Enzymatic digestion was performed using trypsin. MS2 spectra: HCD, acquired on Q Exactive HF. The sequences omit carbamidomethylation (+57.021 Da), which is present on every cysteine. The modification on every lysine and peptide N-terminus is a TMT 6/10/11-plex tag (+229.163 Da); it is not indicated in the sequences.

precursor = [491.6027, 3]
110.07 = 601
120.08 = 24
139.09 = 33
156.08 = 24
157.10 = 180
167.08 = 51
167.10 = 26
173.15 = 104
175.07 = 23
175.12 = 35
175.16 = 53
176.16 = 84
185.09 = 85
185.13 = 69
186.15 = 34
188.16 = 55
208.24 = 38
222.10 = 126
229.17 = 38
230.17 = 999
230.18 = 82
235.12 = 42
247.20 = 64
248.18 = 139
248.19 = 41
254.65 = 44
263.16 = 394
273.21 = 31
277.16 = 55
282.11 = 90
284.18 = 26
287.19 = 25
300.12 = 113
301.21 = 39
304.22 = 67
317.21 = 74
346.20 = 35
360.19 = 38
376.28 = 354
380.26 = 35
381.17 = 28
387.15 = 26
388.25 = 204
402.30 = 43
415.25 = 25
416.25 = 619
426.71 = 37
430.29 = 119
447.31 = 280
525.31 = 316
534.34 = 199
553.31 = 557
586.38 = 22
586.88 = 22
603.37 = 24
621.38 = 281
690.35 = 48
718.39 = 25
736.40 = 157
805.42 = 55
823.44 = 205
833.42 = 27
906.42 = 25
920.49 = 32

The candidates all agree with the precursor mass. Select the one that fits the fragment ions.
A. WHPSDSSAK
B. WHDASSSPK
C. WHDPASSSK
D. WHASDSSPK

Best fit: A

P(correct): 99%
Assignments:
mz,ion
110.07,immonium H
157.10,int PS-CO
167.08,int PS-H2O
175.07,int SS
185.09,int PS
230.17,cleaved tag
235.12,int HP
277.16,b2++
282.11,int PSD-H2O
300.12,int PSD
360.19,b4-H2O++
376.28,y1
387.15,int PSDS
388.25,a1
416.25,b1
426.71,b5++
447.31,y2
525.31,a2
534.34,y3
553.31,b2
603.37,y4-H2O
621.38,y4
718.39,y5-H2O
736.40,y5
805.42,y6-H2O
823.44,y6
920.49,y7